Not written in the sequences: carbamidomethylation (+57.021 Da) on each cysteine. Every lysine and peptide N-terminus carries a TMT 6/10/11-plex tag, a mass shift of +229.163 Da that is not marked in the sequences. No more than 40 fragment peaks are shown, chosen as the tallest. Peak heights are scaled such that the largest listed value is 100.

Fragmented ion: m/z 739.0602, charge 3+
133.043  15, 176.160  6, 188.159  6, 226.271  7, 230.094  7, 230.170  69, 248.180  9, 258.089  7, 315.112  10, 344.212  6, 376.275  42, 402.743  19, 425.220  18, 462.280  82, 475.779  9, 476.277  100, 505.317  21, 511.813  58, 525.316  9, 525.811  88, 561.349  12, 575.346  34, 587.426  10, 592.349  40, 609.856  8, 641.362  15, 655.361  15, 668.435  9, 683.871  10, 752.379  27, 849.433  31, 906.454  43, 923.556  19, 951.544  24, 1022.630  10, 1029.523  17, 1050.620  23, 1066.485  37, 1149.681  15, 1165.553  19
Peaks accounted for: 476.277 [b4^2] | 525.811 [b5^2] | 230.170 [cleaved tag] | 906.454 [y6] | 376.275 [y1] | 592.349 [y3] | 1066.485 [y7] | 575.346 [b6^2] | 849.433 [y5] | 752.379 [y4] | 951.544 [b4] | 1050.620 [b5] | 505.317 [y2] | 1165.553 [y8] | 923.556 [a4] | 402.743 [b3^2] | 425.220 [y5^2] | 133.043 [C(cam) immonium] | 1149.681 [b6] | 655.361 [b7^2] | 587.426 [b1] | 683.871 [b8^2] | 315.112 [CGP internal] | 230.094 [PC-CO internal] | 258.089 [PC internal]
Potential peptides:
  KCGFVVCGPCSEK	99%
Modifications: only the fixed ones; Calculated monoisotopic mass: 2214.1568 Da; Explained intensity: 74%; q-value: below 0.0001; Source protein: Pleckstrin homology domain-containing family F member 2 (PLEKHF2, Q9H8W4); Residues: 177-189; Taxon: Homo sapiens; Order not shown by the fragments: C2-G3

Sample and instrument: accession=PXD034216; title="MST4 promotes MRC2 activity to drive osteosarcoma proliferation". The analysed material came from Homo sapiens. Conditions of this sample: strain: SaOS-2; material: osteosarcoma cells; tmt mix: MST4 overexpression and empty vector control, three replicates each. Cleaved with trypsin. The instrument in this experiment was Orbitrap Fusion; ions were fragmented by HCD.